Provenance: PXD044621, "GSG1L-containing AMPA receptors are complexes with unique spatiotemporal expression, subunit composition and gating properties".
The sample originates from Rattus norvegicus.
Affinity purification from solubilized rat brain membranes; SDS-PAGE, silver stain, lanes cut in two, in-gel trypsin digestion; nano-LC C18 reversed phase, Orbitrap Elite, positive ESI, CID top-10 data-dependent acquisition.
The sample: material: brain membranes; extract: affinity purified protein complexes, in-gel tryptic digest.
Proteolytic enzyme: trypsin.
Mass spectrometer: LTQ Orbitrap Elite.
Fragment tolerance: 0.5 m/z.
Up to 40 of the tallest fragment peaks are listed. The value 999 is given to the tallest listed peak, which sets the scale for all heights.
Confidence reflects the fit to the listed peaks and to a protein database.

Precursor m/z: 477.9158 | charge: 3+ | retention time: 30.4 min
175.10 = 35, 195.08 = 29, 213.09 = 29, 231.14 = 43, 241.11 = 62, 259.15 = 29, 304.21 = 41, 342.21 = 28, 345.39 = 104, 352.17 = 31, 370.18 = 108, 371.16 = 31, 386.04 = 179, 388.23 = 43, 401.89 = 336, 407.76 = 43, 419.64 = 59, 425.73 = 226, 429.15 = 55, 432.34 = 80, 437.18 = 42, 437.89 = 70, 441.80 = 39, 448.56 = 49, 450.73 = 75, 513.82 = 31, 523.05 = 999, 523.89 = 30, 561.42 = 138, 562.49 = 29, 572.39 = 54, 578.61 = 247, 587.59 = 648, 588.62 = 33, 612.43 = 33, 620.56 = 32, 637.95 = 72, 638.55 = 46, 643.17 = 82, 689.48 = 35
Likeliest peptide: (+27.99)-ETELELKEKER
Confidence: highly likely, 85%
Alternatives: nothing close
Elemental formula: C60H102N16O24; Theoretical neutral mass: 1430.7253 Da; Share of listed intensity explained: 76%; Cleavages seen: 9 of 10; From protein: Septin-8 (Septin8, B0BNF1); Neutral mass: 1430.726 Da
Assignments: y1 = 175.10, a2 = 231.14, b2-H2O = 241.11, b2 = 259.15, y2 = 304.21, y5++ = 345.39, b3-H2O = 370.18, b3-H2O isotope = 371.16, b3 = 388.23, y6++ = 401.89, y10+++ = 425.73, y3 = 432.34, y8++ = 523.05, y4 = 561.42, y4 isotope = 562.49, y9-H2O++ = 578.61, y9++ = 587.59, y10++ = 637.95, y5 = 689.48